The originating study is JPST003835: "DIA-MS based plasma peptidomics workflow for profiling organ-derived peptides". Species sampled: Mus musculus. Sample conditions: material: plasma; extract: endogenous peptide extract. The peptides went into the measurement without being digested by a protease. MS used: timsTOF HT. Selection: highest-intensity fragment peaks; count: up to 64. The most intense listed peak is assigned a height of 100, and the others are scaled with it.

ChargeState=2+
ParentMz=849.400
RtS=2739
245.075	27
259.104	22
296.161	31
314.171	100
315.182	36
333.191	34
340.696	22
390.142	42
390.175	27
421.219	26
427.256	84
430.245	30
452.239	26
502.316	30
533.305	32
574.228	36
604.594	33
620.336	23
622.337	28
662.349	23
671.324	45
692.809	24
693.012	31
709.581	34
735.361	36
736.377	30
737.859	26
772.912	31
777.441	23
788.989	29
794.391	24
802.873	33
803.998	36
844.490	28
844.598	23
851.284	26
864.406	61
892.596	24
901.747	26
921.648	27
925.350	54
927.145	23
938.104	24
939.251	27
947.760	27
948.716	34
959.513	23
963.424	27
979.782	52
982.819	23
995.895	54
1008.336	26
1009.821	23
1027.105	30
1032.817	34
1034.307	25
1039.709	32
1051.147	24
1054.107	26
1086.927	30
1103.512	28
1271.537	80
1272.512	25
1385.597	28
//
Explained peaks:
b3-H2O+	296.161
b3+	314.171
y3-H2O+	315.182
y3+	333.191
b4+	427.256
y5+	533.305
y6+	620.336
b6+	671.324
y12++	692.809
y7+	735.361
y8+	864.406
b8+	963.424
y11+	1271.537
Rank 1: (ac)-ASILDEYEDSLSRSA
Confidence: 0.99
Modified residues: acetylation on the N-terminus; Bond coverage: 8 of 14; From protein: Vacuolar protein sorting-associated protein 18 homolog (Vps18, Q8R307); Protein positions: 2-16; Precursor neutral mass: 1696.785 Da; Stretches of unproven order: A1-I3, D5-E6, L11-S12, R13-A15